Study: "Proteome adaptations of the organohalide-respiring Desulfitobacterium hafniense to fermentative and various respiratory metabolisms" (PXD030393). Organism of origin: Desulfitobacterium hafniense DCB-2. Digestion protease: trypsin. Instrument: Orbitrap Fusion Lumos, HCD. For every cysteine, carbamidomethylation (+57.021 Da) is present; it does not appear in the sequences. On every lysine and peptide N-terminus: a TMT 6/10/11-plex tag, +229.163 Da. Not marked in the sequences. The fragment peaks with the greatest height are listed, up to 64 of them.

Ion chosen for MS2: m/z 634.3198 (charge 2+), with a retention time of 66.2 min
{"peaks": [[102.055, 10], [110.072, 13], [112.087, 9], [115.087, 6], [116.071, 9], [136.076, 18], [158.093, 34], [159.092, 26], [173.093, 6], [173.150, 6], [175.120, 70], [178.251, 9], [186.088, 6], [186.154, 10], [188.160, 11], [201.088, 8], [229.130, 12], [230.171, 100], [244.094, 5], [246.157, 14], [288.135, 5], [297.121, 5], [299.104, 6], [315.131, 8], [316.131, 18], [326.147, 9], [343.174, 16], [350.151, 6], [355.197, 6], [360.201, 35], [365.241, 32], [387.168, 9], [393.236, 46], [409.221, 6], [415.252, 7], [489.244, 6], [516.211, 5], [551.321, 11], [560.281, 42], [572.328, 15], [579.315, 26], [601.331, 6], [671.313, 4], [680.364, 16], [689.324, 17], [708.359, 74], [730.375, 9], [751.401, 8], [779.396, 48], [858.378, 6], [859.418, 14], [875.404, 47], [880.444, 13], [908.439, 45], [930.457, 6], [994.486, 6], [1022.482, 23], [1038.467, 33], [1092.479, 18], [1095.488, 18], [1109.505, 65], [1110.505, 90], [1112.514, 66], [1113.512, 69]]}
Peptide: YWEAENAR (99%)
Modifications: only the fixed ones
Molecular formula: C54[13C]4H83N14[15N]O17
Calculated mass: 1266.6196 Da
Precursor error: +4.3 ppm
Explained intensity: 63%
Measured neutral mass: 1266.625 Da
Peak identities: {"immonium E": 102.055, "immonium R-17": 112.087, "immonium Y": 136.076, "y1-17": 158.093, "immonium W": 159.092, "int EA-28": 173.093, "y1": 175.120, "int NA": 186.088, "int EA": 201.088, "y2-17": 229.130, "whole tag": 230.171, "int EN": 244.094, "y2": 246.157, "int WE-28": 288.135, "int AEN-18": 297.121, "int AEN": 315.131, "int WE": 316.131, "y3-17": 343.174, "y3": 360.201, "a1": 365.241, "int WEA": 387.168, "b1": 393.236, "y4": 489.244, "int WEAE": 516.211, "a2": 551.321, "y5": 560.281, "b2": 579.315, "y6-18": 671.313, "a3": 680.364, "y6": 689.324, "b3": 708.359, "a4": 751.401, "b4": 779.396, "y7-17": 858.378, "y7": 875.404, "a5": 880.444, "b5": 908.439, "a6": 994.486, "b6": 1022.482}